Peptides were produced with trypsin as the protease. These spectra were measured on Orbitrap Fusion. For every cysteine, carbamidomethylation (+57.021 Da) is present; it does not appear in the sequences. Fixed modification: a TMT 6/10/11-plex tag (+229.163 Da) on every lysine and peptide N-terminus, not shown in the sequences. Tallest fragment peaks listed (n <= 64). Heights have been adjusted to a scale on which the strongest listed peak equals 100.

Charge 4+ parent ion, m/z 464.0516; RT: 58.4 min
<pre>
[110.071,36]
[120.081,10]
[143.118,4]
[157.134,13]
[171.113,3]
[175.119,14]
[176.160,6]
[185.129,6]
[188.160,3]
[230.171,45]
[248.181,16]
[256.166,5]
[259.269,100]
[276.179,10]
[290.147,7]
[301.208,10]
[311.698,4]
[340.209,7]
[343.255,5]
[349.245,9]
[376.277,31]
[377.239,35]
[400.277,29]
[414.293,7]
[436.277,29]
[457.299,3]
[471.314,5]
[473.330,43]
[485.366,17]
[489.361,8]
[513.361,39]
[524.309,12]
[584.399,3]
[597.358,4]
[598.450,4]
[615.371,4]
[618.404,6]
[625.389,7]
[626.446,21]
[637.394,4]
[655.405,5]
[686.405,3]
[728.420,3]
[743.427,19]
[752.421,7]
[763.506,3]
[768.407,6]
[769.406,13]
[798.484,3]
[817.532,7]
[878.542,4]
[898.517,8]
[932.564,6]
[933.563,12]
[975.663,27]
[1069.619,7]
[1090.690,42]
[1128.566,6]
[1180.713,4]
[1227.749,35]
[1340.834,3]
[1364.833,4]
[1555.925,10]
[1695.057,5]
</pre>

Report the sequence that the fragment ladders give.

With a charge of 4+, the precursor at m/z 464.0516 amounts to 1852.177 Da as a neutral molecule.

y ladder as read from the C-terminus, with water plus a proton (19.018) as the base:
y1 376.277: +357.259 = K(+229.16)
y2 489.361: +113.084 = L/I
y3 618.404: +129.043 = E
y4 975.663: +357.259 = K(+229.16)
y5 1090.690: +115.027 = D
y6 1227.749: +137.059 = H
y7 1340.834: +113.085 = L/I
End of the y ladder to MH+: 512.35 = a gap of unknown composition

For the b series, read from the N-terminus and start from a proton (1.007):
b1 343.255: +342.248 = L/I with the terminal +229.16
b2 400.277: +57.022 = G
b3 513.361: +113.084 = L/I
b4 626.446: +113.085 = L/I
b5 763.506: +137.060 = H
b? 1364.833: +601.327 = a gap of unknown composition
Gap from the last b ion to MH+ - H2O: 470.34 = tentatively K(+229.16) + L/I, order unknown

The matched sequence, LGILHDKELK, has a theoretical mass of 1852.175 Da. The masses do not tell L from I, so that choice is not read from the ladders.

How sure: firm, 99%
Ion assignments: 376.277 [y1], 489.361 [y2], 618.404 [y3], 975.663 [y4], 1090.690 [y5], 1227.749 [y6], 1340.834 [y7], 343.255 [b1], 400.277 [b2], 513.361 [b3], 626.446 [b4], 763.506 [b5], 1364.833 [b8], 485.366 [a3], 598.450 [a4], 110.071 [immonium H], 230.171 [cleaved tag]